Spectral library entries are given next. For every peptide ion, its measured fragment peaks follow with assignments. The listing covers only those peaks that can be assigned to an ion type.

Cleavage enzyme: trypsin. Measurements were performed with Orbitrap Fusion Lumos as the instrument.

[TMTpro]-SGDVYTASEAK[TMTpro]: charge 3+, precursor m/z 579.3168
136.076	35	imm Y
305.215	11	whole tag
451.320	49	y1
522.357	61	y2
564.295	74	b3
633.391	5	y3-H2O
635.367	7	a4
651.400	16	y3
663.363	100	b4
738.431	27	y4
791.463	7	y5-H2O
798.431	7	a5
809.463	3	y5
826.426	39	b5
909.462	12	b6-H2O
927.474	8	b6
Probability: 0.99